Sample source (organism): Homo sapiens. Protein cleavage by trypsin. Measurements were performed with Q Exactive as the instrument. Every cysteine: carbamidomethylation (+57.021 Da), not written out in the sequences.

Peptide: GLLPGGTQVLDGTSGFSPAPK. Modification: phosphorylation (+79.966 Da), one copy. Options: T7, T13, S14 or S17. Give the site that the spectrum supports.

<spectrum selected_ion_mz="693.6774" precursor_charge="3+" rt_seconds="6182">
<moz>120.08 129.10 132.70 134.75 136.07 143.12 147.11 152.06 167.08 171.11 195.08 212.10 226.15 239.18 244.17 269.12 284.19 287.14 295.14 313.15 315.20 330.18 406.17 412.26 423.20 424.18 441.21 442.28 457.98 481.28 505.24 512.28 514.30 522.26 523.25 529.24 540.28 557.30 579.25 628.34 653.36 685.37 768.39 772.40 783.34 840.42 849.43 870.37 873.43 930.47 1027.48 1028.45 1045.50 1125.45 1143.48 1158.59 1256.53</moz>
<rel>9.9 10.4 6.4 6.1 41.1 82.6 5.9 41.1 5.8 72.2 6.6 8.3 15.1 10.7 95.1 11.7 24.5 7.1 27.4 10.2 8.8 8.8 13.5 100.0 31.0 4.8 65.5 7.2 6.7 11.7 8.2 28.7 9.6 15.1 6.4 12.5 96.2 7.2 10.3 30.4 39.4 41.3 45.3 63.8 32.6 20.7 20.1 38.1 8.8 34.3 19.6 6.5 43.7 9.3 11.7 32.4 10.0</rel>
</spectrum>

y5+ at 579.25 and y7+ at 783.34: consistent with S17, not with S14. There is a fit between y5+ at 579.25, y7+ at 783.34 and y8+ at 870.37 and S17, and none between y5+ at 579.25, y7+ at 783.34 and y8+ at 870.37 and T13. It is S17, and not T7, that fits y7+ at 783.34, y8+ at 870.37 and y11+ at 1143.48. The peptide is GLLPGGTQVLDGTSGFS[+79.9663]PAPK; the site is S17.

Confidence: 99%
Fragment matches: 412.26 is y4+; 540.28 is internal PGGTQV; 244.17 is y2+; 143.12 is a2+; 171.11 is b2+; 441.21 is internal PGGTQ; 772.40 is y8-H3PO4+; 1045.50 is y11-H3PO4+; 685.37 is y7-H3PO4+; 870.37 is y8+; 930.47 is y10-H3PO4+; 783.34 is y7+; 1158.59 is y12-H3PO4+; 628.34 is y6-H3PO4+; 284.19 is b3+; 849.43 is y18-H3PO4++; 226.15 is y2-H2O+; 481.28 is y5-H3PO4+; 269.12 is internal GTQ-H2O; 1143.48 is y11+; 129.10 is y1-H2O+; 579.25 is y5+; 313.15 is internal PGGT; 120.08 is imm F; 1125.45 is y11-H2O+; 873.43 is y9-H3PO4+; 315.20 is y3+; 212.10 is internal PGG; 287.14 is internal GTQ; 1028.45 is y10+; 523.25 is y11-H3PO4++; 147.11 is y1+